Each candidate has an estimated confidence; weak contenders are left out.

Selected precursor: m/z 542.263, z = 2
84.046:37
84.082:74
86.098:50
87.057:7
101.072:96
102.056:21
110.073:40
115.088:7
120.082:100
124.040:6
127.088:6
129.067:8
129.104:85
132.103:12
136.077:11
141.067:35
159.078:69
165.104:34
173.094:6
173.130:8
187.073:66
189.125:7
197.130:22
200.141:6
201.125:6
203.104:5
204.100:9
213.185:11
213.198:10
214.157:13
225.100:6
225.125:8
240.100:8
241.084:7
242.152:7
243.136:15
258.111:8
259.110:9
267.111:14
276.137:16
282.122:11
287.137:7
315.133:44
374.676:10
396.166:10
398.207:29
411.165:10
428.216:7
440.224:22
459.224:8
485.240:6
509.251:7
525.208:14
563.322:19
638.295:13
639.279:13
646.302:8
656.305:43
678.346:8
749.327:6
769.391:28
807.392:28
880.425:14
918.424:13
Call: GEQLNGSHEL (almost certain, 99%)
Mods: none
Matched intensity: 51%
Bonds covered: 6 of 9
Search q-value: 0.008
From protein: Nuclear pore complex protein Nup98-Nup96 (NUP98, P52948)
Residues: 1157-1166
Precursor neutral mass: 1082.511 Da
Annotation: y1 +L (132.103), y3 +HE (398.207), y4 +S (485.240), y6 +NG (656.305), y7 +L (769.391), b2 +GE (187.073), b3 +Q (315.133), b4 +L (428.216), y2-H2O (243.136), y6-H2O (638.295), y6-NH3 (639.279), y8-NH3 (880.425), y8-H2O^2+ (440.224), a2 (159.078), a3 (287.137), NGS internal (259.110), GSH internal (282.122), NGSH internal (396.166), GSHE internal (411.165), immonium E-H2O (84.046), immonium L/I (86.098), immonium N (87.057), immonium Q (101.072), immonium E (102.056), immonium H (110.073)

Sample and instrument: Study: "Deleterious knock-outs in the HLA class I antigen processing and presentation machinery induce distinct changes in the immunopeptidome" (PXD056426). The sample derives from Homo sapiens. Experimental condition: strain: HAP1; material: cultured cells; extract: HLA class I immunopeptides (W6/32 immunoprecipitation). Was there a digestion step? No, the peptides were measured without protease treatment. The mass spectrometer used was Q Exactive HF, with HCD as the fragmentation method.